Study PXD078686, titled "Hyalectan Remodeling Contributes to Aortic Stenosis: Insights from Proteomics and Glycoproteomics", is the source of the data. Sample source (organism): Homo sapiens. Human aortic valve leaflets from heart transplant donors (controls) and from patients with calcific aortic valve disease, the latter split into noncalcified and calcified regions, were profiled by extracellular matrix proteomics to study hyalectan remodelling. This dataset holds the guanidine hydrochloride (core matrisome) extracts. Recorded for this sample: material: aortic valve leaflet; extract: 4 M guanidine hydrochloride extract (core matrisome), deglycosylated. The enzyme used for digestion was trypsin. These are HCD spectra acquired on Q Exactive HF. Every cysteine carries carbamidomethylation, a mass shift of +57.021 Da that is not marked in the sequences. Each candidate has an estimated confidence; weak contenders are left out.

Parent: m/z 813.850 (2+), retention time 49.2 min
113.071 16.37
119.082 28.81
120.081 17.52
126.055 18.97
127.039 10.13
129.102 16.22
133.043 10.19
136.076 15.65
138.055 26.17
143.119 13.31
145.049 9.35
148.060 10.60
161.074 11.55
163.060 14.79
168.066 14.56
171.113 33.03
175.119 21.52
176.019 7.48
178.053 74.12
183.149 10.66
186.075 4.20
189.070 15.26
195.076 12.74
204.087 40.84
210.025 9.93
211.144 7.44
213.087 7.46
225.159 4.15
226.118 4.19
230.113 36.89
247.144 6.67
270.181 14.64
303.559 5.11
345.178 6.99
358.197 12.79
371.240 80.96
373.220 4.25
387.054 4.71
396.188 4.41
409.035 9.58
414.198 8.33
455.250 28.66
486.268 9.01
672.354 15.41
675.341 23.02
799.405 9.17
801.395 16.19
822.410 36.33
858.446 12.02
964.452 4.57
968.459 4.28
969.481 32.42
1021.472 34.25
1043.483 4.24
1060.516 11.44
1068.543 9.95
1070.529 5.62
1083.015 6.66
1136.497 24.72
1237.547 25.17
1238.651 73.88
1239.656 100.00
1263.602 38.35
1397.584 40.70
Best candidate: TQCTDGYEWDPVR
Probability: 99%
Mods: only the fixed ones | Elemental formula: C69H99N19O25S | Matched intensity: 26% | Species: Homo sapiens | Observed mass: 1625.685 Da | Residues whose order the peaks leave open: T1-Q2, E8-W9, P11-V12
Peak labels:
133.043: imm(C(cam))
136.076: imm(Y)
175.119: y1
213.087: b2-NH3
230.113: b2
371.240: y3
486.268: y4
801.395: y6
964.452: y7
1021.472: y8
1136.497: y9
1237.547: y10
1397.584: y11